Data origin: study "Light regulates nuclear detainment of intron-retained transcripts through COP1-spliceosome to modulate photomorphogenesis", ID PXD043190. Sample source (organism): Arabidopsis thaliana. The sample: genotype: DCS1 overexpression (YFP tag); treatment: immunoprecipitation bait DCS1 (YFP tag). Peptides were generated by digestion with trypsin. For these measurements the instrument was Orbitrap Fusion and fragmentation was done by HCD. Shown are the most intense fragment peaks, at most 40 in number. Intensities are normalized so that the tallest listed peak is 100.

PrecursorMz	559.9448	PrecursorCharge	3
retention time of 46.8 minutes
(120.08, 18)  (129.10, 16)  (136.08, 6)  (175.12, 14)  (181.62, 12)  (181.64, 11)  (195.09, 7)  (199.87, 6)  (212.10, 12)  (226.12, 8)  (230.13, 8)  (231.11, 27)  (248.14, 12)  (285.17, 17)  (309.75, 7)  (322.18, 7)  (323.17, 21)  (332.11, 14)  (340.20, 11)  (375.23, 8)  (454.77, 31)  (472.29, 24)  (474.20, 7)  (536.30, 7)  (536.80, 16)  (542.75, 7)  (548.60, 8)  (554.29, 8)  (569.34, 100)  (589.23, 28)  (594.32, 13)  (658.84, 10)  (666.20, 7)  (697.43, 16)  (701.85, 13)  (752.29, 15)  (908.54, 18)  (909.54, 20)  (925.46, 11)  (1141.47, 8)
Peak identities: y1 at 175.12; y3 at 375.23; y4 at 472.29; y5 at 569.34; y5²⁺ at 285.17; y6 at 697.43; y8 at 908.54; y8²⁺ at 454.77; y9²⁺ at 536.30; y12²⁺ at 701.85; b4-H2O at 474.20; b5-H2O at 589.23; b6-H2O at 752.29; a2 at 248.14; int(PN) at 212.10; int(SED) at 332.11; int(PNK) at 340.20; imm F at 120.08; imm Y at 136.08; y8 M+1 at 909.54
Proposed sequence: QFSEDYPNKPPTVR (0.99)
Mods: none
Elemental formula: C75H112N20O24
Calculated monoisotopic mass: 1676.8158 Da
Precursor error: -1.9 ppm
Matched intensity: 64%
Backbone bonds with an ion: 8 of 13
Precursor neutral mass: 1676.813 Da
Cleavage: one end was not made by the enzyme